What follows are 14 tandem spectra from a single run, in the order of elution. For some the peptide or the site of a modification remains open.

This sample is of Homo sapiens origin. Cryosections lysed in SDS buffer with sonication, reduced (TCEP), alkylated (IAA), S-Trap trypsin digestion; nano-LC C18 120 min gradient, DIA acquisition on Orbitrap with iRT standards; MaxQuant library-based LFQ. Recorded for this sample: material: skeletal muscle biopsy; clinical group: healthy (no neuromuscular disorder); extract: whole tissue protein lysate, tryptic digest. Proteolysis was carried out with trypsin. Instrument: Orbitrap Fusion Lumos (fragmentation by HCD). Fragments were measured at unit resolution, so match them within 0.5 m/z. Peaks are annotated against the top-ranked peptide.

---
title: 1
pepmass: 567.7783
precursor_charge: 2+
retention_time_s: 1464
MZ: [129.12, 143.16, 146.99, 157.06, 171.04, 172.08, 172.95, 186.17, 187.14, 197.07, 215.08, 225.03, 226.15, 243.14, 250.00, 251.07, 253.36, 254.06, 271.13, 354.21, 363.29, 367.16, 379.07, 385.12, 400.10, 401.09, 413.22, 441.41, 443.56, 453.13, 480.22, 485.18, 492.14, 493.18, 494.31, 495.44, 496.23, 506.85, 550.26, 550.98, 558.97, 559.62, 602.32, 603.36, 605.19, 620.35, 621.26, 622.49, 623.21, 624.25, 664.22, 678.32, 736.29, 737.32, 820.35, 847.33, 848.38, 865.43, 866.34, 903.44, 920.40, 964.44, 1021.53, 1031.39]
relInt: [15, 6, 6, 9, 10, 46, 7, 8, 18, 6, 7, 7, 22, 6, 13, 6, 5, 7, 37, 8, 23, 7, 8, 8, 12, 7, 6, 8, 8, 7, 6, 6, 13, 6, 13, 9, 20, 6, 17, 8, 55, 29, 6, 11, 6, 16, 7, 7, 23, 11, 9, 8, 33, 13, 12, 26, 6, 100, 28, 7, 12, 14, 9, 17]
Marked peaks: 146.99 y1, 250.00 y2, 379.07 y3, 492.14 y4, 620.35 y5, 367.16 y6++, 820.35 y7, 186.17 b2, 129.12 y1-H2O, 602.32 y5-H2O, 385.12 b4-NH3, 558.97 p-H2O++, 493.18 y4 M+1, 621.26 y5 M+1
Proposed sequence: QGESIQLECK - 99%
Mods: none; Elemental formula: C46H79N13O18S; Theoretical neutral mass: 1133.5387 Da; Intensity explained: 20%

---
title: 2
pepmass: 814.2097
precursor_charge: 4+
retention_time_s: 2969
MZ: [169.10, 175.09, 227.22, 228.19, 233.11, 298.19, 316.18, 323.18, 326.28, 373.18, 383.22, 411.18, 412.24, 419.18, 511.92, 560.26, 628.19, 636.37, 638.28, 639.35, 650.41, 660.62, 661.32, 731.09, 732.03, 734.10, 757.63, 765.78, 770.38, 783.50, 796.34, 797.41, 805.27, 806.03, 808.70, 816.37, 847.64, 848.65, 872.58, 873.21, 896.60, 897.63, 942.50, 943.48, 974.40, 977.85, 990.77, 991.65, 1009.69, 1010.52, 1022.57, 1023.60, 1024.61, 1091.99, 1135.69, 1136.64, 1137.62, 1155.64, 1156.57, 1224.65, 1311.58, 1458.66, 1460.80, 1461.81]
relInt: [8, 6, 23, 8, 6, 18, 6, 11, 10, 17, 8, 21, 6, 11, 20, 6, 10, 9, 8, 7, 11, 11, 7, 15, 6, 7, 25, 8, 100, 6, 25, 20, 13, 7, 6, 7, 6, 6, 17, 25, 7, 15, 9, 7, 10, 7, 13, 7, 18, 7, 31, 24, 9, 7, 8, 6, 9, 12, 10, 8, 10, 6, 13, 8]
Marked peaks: 373.18 y3, 1022.57 y9, 511.92 y9++, 1135.69 y10, 1460.80 y13, 731.09 y13++, 990.77 y18++, 872.58 y24+++, 638.28 b6, 847.64 b16++, 1155.64 b22-H2O++, 942.50 b9-H2O or y17++, 1023.60 y9 M+1, 1136.64 y10 M+1, 1461.81 y13 M+1
Proposed sequence: KVPEAIPPKPESPPPEVPEVLPPKEVVPEK as its M+1 isotope - 90%
Mods: none; Elemental formula: C152H246N34O44; Theoretical neutral mass: 3251.8057 Da; Intensity explained: 26%

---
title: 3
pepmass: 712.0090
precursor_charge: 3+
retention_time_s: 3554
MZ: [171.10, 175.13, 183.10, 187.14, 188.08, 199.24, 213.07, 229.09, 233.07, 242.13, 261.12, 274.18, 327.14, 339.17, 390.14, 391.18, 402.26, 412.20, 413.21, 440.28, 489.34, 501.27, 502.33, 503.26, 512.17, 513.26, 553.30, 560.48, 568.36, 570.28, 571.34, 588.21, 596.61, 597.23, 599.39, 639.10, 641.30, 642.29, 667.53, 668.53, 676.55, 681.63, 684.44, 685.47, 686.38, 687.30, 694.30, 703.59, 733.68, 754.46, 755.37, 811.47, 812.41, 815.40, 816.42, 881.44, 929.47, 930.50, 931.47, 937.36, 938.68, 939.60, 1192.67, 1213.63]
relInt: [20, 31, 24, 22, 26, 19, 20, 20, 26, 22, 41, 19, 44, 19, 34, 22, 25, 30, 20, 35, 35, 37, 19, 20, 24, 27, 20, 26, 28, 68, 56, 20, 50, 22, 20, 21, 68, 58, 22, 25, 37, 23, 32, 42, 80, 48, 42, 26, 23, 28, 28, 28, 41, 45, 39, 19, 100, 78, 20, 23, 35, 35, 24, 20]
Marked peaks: 175.13 y1, 274.18 y2, 402.26 y3, 501.27 y4, 686.38 y6, 815.40 y7, 930.50 y8, 685.47 y12++, 937.36 y16++, 261.12 b2, 390.14 b3, 513.26 y9-H2O++, 233.07 a2, 489.34 b4 or b8++, 931.47 y8 M+1
Proposed sequence: MEEVYLPDNIN(deam)EGQVQVR - 40%; MEEVYLPDN(deam)INEGQVQVR - 35%; MEEVYLPDNINEGQ(deam)VQVR - 15%

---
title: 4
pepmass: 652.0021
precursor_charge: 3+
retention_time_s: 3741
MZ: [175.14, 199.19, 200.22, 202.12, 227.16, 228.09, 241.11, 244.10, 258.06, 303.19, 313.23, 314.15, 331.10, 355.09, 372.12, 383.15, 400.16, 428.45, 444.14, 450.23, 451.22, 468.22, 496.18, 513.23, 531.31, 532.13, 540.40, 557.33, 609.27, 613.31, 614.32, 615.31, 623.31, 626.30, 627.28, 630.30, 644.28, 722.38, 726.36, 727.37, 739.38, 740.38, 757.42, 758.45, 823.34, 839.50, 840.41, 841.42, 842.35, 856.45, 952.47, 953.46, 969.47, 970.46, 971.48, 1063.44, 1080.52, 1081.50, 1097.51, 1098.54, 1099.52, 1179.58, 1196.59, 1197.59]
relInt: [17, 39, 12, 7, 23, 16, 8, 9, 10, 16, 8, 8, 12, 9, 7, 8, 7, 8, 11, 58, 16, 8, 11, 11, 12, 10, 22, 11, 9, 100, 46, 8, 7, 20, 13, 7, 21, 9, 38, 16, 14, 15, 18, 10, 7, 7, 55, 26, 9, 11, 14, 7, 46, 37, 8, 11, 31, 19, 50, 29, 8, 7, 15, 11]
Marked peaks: 175.14 y1, 303.19 y2, 450.23 y3, 613.31 y4, 726.36 y5, 841.42 y6, 970.46 y7, 227.16 b2, 557.33 b5, 644.28 b6, 757.42 b7, 856.45 b8, 823.34 y6-H2O, 952.47 y7-H2O, 1179.58 y9-H2O, 626.30 b6-H2O, 739.38 b7-H2O, 740.38 b7-NH3, 839.50 b8-NH3, 199.19 a2, 400.16 a4, 451.22 y3 M+1, 614.32 y4 M+1, 727.37 y5 M+1, 758.45 b7 M+1, 842.35 y6 M+1, 971.48 y7 M+1
Proposed sequence: ILSNESLVQEN(deam)LYFQR - 70%; ILSNESLVQ(deam)ENLYFQR - 15%; ILSNESLVQENLYFQR as its M+1 isotope - 5%

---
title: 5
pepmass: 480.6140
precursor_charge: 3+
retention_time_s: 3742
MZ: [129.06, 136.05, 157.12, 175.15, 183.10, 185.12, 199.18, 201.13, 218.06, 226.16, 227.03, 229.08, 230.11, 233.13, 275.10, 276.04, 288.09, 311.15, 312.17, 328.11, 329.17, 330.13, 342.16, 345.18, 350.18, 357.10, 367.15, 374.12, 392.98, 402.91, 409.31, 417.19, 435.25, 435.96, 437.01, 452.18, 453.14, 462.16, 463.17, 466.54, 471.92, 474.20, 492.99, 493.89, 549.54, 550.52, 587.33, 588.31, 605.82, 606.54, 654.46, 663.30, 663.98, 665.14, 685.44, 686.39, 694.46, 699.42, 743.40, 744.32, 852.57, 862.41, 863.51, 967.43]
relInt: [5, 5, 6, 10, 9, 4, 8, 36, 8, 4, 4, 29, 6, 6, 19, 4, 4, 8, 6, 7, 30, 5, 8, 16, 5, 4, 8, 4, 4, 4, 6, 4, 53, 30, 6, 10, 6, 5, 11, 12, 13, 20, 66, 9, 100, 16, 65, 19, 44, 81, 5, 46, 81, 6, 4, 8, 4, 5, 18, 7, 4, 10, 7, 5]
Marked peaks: no assignments
Proposed sequence: unidentified

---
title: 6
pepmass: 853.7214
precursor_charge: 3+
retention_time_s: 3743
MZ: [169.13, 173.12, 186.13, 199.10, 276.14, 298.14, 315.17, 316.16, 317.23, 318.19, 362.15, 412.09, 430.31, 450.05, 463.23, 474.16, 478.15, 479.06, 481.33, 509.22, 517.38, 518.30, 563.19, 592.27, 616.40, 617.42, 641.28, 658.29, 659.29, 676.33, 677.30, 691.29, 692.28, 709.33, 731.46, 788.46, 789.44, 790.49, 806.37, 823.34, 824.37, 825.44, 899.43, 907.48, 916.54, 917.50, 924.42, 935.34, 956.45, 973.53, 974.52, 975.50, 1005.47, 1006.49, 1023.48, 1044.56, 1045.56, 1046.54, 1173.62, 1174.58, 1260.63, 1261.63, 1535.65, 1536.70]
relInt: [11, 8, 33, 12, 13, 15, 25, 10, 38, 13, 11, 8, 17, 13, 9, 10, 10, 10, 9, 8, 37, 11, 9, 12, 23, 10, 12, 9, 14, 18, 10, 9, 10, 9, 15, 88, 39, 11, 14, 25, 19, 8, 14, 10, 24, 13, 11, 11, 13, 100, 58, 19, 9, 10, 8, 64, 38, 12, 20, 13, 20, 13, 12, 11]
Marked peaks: 317.23 y3, 430.31 y4, 517.38 y5, 616.40 y6, 731.46 y7, 788.46 y8, 917.50 y9, 974.52 y10, 1045.56 y11, 186.13 b2, 315.17 b3, 412.09 b4, 676.33 b6, 823.34 b7, 924.42 b8, 1023.48 b9, 899.43 y9-H2O, 956.45 y10-H2O, 169.13 b2-NH3, 298.14 b3-NH3, 658.29 b6-H2O, 659.29 b6-NH3, 806.37 b7-NH3, 907.48 b8-NH3, 1005.47 b9-H2O, 1006.49 b9-NH3, 518.30 y5 M+1, 617.42 y6 M+1, 677.30 b6 M+1, 789.44 y8 M+1, 975.50 y10 M+1, 1046.54 y11 M+1
Proposed sequence: ANEPTYFTVDC(cam)SEAGQ(deam)GDVSIGIK - 55%; ANEPTYFTVDC(cam)SEAGQGDVSIGIK as its M+1 isotope - 35%

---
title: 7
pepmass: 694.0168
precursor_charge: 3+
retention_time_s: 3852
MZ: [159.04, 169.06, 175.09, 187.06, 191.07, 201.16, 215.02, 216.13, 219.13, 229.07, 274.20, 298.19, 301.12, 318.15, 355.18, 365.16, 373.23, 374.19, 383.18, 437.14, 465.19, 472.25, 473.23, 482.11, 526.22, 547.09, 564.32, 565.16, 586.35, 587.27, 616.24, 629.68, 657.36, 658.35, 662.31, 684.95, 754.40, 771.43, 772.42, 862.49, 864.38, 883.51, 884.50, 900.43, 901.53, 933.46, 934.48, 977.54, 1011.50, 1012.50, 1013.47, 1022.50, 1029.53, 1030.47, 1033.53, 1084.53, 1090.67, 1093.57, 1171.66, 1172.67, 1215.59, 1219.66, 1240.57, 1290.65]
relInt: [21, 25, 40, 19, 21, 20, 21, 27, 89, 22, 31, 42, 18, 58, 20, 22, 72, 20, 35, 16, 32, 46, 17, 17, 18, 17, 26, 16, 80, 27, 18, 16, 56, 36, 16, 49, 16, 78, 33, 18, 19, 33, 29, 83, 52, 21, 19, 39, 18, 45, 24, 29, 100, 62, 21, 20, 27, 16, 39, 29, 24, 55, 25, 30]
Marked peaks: 175.09 y1, 274.20 y2, 373.23 y3, 187.06 y3++, 472.25 y4, 586.35 y5, 657.36 y6, 771.43 y7, 900.43 y8, 1029.53 y9, 1215.59 y11, 219.13 b2, 318.15 b3, 465.19 b4, 564.32 b5, 526.22 b10++, 355.18 y3-H2O, 754.40 y7-NH3, 1011.50 y9-H2O, 201.16 b2-H2O, 662.31 b6-NH3, 191.07 a2, 374.19 y3 M+1, 473.23 y4 M+1, 587.27 y5 M+1, 772.42 y7 M+1, 901.53 y8 M+1, 1030.47 y9 M+1
Proposed sequence: FAVFVN(deam)GESVEENANVVVR - 70%; FAVFVNGESVEEN(deam)ANVVVR - 15%; FAVFVNGESVEENAN(deam)VVVR - 5%

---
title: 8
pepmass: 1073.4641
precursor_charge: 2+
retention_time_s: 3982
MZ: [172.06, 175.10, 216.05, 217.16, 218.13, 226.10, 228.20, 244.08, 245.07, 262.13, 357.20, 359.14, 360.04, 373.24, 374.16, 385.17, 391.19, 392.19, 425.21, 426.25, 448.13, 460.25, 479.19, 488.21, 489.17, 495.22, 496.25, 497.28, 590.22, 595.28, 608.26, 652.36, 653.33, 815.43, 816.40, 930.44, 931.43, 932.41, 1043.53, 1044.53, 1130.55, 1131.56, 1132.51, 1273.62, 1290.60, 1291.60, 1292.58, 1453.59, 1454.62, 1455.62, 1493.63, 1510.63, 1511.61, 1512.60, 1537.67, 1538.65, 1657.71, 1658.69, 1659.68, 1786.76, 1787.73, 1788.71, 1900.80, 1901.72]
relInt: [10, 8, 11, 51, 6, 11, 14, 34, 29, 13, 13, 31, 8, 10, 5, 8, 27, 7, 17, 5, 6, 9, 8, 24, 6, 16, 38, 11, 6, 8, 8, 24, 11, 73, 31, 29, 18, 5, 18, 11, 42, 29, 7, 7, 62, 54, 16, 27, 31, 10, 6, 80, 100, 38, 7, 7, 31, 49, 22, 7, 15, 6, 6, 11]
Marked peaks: 175.10 y1, 262.13 y2, 425.21 y3, 496.25 y4, 595.28 y5, 652.36 y6, 815.43 y7, 930.44 y8, 1043.53 y9, 1130.55 y10, 1290.60 y11, 1453.59 y12, 1510.63 y13, 1657.71 y14, 1786.76 y15, 1901.72 y16, 489.17 b4, 479.19 y4-NH3, 1273.62 y11-NH3, 1493.63 y13-NH3, 217.16 a2, 608.26 a5, 426.25 y3 M+1, 497.28 y4 M+1, 653.33 y6 M+1, 816.40 y7 M+1, 931.43 y8 M+1, 1044.53 y9 M+1, 1131.56 y10 M+1, 1291.60 y11 M+1
Proposed sequence: MIN(deam)EFGYC(cam)SLDYGVAYSR - 35%; MINEFGYC(cam)SLDYGVAYSR as its M+1 isotope - 15%

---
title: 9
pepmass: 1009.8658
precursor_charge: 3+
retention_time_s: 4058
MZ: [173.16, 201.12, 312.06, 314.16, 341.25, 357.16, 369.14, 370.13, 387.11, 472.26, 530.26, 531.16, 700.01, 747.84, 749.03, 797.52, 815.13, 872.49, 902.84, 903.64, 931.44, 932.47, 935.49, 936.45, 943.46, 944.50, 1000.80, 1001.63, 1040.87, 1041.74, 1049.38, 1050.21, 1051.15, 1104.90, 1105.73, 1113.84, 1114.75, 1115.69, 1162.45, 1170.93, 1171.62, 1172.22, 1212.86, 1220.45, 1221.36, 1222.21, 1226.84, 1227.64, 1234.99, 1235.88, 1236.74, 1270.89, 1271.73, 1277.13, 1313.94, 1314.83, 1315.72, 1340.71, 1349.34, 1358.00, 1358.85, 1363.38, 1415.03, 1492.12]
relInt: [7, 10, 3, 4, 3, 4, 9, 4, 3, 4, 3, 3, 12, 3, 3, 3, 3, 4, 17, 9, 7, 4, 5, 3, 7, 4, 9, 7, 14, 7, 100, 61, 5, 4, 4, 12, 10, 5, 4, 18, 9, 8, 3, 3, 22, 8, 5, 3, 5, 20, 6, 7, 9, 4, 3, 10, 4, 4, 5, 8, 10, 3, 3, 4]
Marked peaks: 935.49 y8, 747.84 y12++, 797.52 y13++, 902.84 y15++, 1000.80 y17++, 1049.38 y18++, 700.01 y18+++, 1113.84 y19++, 1170.93 y20++, 1270.89 y22++, 1358.00 y24++, 201.12 b2, 314.16 b3, 931.44 b9, 1040.87 y18-NH3++, 173.16 a2, 932.47 b9 M+1, 936.45 y8 M+1
Proposed sequence: SLLSSAENEPPVPLVSNW(ox)RPPQPINNR - 40%; SLLSSAENEPPVPLVSNWRPPQP(ox)INNR - 10%; SLLSSAENEPPVPLVSNWRP(ox)PQPINNR - 5%; SLLSSAENEPPVPLVSNWRPP(ox)QPINNR - 5%

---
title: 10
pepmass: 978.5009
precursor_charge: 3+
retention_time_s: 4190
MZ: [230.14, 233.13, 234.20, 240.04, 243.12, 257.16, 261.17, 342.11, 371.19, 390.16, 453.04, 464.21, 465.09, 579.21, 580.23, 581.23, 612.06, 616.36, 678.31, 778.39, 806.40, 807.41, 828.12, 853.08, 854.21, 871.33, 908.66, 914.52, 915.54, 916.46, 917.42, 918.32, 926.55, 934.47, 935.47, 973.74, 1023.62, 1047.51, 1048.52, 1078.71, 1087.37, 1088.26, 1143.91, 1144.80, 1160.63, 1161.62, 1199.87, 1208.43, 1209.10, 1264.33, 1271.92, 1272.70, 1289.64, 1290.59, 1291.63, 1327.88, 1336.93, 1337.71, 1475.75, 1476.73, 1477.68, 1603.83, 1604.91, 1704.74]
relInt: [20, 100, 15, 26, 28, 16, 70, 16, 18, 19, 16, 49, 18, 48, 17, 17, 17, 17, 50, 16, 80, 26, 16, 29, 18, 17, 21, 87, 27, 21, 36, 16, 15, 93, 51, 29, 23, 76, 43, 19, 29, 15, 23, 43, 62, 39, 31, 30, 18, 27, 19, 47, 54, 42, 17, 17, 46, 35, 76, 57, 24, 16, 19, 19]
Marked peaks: 464.21 y4, 579.21 y5, 678.31 y6, 806.40 y7, 934.47 y8, 1047.51 y9, 1160.63 y10, 1289.64 y11, 1475.75 y12, 1603.83 y13, 1704.74 y14, 853.08 y14++, 917.42 y15++, 612.06 y15+++, 1023.62 y17++, 1087.37 y18++, 1144.80 y19++, 1208.43 y20++, 1272.70 y21++, 1336.93 y22++, 261.17 b2, 390.16 b3, 908.66 y15-H2O++, 1078.71 y18-H2O++, 243.12 b2-H2O, 871.33 b7-NH3, 233.13 a2, 465.09 y4 M+1, 580.23 y5 M+1, 807.41 y7 M+1, 935.47 y8 M+1, 1048.52 y9 M+1, 1161.62 y10 M+1, 1290.59 y11 M+1, 1476.73 y12 M+1, 1604.91 y13 M+1
Proposed sequence: FLEQQNQVLQ(deam)TKWELLQQVDTSTR - 60%; FLEQQNQVLQTKWELLQ(deam)QVDTSTR - 10%; FLEQQNQVLQTKWELLQQ(deam)VDTSTR - 10%

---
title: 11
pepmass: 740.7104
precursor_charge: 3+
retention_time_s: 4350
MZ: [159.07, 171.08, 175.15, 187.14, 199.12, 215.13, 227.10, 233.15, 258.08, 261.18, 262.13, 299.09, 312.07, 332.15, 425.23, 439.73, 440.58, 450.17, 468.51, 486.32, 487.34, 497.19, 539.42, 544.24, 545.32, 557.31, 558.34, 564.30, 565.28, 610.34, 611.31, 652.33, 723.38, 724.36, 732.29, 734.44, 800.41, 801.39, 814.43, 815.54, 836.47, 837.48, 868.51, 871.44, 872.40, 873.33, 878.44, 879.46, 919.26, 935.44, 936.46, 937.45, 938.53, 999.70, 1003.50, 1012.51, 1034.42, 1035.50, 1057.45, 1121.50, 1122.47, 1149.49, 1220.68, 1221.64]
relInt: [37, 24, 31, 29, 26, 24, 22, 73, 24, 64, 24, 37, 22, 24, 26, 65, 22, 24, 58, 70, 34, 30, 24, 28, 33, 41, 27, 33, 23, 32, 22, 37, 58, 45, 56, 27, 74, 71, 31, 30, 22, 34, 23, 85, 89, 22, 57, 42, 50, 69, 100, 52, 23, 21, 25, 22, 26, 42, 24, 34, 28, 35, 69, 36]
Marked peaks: 175.15 y1, 936.46 y8, 171.08 b2, 299.09 b3, 497.19 b5, 610.34 b6, 723.38 b7, 836.47 b8, 999.70 b9, 937.45 y8 M+1
Proposed sequence: IGQPTLLLYVDAGPETM(ox)TQ(deam)R - 30%; IGQPTLLLYVDAGPETM(ox)TQR as its M+1 isotope - 20%

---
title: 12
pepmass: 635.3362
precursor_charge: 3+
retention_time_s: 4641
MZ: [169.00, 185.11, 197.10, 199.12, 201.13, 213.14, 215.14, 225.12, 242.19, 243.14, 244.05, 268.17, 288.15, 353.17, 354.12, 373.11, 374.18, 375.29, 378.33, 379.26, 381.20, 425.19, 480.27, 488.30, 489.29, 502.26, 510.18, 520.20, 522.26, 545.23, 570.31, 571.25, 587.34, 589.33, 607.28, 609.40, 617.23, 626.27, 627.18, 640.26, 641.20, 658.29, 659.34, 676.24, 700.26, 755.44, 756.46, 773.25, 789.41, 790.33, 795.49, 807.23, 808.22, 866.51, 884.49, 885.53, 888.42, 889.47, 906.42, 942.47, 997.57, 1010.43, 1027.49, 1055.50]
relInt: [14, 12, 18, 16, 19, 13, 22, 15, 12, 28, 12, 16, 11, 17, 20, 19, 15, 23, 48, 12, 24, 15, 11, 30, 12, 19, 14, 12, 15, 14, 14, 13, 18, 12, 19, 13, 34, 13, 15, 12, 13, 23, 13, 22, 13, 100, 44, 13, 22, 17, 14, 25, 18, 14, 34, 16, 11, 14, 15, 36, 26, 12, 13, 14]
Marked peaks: 375.29 y3, 488.30 y4, 587.34 y5, 755.44 y7, 378.33 y7++, 884.49 y8, 997.57 y9, 676.24 b6, 807.23 b7, 906.42 b8, 510.18 b9++, 570.31 y5-NH3, 373.11 b3-H2O, 888.42 b8-H2O, 658.29 b6-H2O or y6, 489.29 y4 M+1, 756.46 y7 M+1, 885.53 y8 M+1
Proposed sequence: ENM(ox)ATLMVLEPAVIVEK as its M+1 isotope - 99%
Mods: oxidation on M3; Elemental formula: C83H143N19O27S2; Theoretical neutral mass: 1901.9842 Da; Intensity explained: 40%

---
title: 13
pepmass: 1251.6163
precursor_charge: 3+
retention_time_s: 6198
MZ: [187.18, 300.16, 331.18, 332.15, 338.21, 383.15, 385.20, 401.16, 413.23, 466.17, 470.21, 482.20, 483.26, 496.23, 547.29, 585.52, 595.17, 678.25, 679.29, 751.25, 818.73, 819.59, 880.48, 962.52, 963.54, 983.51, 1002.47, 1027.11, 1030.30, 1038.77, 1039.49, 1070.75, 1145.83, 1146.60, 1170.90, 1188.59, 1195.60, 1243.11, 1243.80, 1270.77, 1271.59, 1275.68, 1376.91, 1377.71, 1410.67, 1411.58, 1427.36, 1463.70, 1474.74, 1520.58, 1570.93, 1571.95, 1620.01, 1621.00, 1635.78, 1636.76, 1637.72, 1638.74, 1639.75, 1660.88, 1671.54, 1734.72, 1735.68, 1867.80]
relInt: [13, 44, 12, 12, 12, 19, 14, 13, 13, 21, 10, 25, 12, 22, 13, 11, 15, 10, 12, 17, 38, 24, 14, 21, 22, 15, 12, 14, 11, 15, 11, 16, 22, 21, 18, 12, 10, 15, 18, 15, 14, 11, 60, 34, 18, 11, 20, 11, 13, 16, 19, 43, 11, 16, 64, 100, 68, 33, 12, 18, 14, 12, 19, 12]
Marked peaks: 338.21 y2, 466.17 y3, 678.25 y5, 962.52 y7, 1410.67 y11, 1636.76 y13, 1735.68 y14, 1027.11 y16++, 1070.75 y17++, 1170.90 y19++, 818.73 y20+++, 1270.77 y21++, 1376.91 y23++, 1427.36 y24++, 1520.58 y26++, 1570.93 y27++, 300.16 b3, 413.23 b4, 547.29 y4-H2O, 496.23 b5-H2O, 983.51 b10-H2O, 1195.60 b12-H2O, 385.20 a4, 1635.78 b30-H2O++ or b30-NH3++, 1411.58 y11 M+1, 1637.72 y13 M+1
Proposed sequence: LGELTVTDATPDSLSLSWMVPEGQ(deam)FDHFLVQYR - 60%; LGELTVTDATPDSLSLSWMVPEGQFDHFLVQ(deam)YR - 20%

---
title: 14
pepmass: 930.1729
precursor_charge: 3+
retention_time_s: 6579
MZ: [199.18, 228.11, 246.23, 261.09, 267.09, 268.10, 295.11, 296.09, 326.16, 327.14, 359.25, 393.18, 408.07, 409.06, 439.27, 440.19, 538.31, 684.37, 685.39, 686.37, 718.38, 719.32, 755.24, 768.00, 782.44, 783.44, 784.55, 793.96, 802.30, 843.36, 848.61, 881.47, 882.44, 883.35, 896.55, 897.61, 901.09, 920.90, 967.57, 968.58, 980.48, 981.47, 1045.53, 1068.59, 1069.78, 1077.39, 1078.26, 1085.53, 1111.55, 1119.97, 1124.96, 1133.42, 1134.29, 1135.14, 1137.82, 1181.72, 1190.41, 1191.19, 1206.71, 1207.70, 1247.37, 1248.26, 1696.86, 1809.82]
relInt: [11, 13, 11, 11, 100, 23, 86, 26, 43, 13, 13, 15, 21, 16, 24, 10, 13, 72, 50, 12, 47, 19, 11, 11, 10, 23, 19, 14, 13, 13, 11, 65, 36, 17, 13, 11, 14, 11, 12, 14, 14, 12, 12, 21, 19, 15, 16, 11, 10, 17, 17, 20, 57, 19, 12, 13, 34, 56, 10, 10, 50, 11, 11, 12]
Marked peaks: 246.23 y2, 359.25 y3, 684.37 y6, 783.44 y7, 896.55 y8, 967.57 y9, 1068.59 y10, 1134.29 y23++, 1191.19 y24++, 1247.37 y25++, 881.47 y26+++, 295.11 b2, 408.07 b3, 261.09 b4++, 228.11 y2-H2O, 1045.53 y21-H2O++, 1206.71 b24-H2O++, 267.09 a2
Proposed sequence: FFILCGLGGIISCGTTHTALVPLDLVK - 90%
Mods: none; Elemental formula: C129H210N30O34S2; Theoretical neutral mass: 2787.5067 Da; Intensity explained: 44%